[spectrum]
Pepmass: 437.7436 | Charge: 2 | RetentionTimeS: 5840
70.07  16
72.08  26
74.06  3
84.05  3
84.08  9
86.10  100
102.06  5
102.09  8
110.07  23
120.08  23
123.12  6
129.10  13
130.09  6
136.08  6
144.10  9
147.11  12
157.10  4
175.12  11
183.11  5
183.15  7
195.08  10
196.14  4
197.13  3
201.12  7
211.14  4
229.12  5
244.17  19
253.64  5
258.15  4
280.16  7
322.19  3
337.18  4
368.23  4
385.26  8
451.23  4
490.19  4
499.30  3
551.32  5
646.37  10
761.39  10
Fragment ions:
mz,ion
175.12,y1
385.26,y3
499.30,y4
646.37,y5
761.39,y6
229.12,b2
368.23,y3-NH3
201.12,a2
183.15,internal-PL-CO
211.14,internal-PL
70.07,immonium P
86.10,immonium L/I
120.08,immonium F
Candidate: IDFNPLR, 99%
Molecular formula: C40H63N11O11
Calculated monoisotopic mass: 873.4709 Da
Residues whose order the peaks leave open: P5-L6

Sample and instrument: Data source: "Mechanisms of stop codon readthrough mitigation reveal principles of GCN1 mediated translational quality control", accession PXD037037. The study's record names Caenorhabditis elegans and Homo sapiens. Proteins were digested with trypsin. Peptides were fragmented with HCD and the spectra were recorded on Q Exactive HF.